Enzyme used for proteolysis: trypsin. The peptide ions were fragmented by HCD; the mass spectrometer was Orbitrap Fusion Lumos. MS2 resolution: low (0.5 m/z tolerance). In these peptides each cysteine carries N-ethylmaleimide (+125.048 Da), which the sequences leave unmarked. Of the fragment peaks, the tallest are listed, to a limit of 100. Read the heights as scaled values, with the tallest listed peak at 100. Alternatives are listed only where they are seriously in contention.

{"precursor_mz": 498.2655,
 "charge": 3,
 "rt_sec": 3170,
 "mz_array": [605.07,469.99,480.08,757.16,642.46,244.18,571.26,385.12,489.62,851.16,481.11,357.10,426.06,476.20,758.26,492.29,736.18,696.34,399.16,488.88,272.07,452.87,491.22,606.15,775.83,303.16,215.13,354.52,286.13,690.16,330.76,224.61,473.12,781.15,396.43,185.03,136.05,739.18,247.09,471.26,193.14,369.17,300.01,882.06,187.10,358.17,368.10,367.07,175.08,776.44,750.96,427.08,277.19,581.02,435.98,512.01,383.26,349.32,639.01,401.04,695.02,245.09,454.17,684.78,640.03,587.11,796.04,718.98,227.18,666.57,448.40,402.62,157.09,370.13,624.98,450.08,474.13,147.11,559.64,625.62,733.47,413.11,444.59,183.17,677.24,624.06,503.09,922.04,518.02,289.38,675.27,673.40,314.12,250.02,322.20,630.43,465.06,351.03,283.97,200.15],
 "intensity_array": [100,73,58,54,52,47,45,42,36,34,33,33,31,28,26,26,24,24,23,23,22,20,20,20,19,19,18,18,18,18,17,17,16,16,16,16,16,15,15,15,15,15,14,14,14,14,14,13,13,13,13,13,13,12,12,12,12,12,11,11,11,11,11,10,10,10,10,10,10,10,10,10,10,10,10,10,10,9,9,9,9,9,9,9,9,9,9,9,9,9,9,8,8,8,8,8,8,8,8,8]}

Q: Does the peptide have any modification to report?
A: No, there is none to report.

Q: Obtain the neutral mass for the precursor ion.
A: Multiplying (m/z − 1.00728) by 3 gives a neutral mass of 1491.775 Da.

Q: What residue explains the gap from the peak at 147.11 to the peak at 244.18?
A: Peak-to-peak difference 97.07; matches proline (P), residue mass 97.05.

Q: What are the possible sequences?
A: YRGVEMDATLLPK [0.99]

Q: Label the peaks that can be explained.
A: {"147.11": "y1", "244.18": "y2", "357.10": "y3", "426.06": "b7^2", "444.59": "y8^2", "469.99": "y4", "476.20": "b4", "571.26": "y5", "587.11": "b5-H2O or y11^2", "605.07": "b5", "606.15": "b5 isotope", "642.46": "y6", "736.18": "b6", "757.16": "y7", "758.26": "y7 isotope", "851.16": "b7"}

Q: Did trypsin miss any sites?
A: missed=1; after R2.

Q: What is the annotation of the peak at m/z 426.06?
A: m/z 426.06 = b7^2; the first 7 residues (YRGVEMD), charge 2+.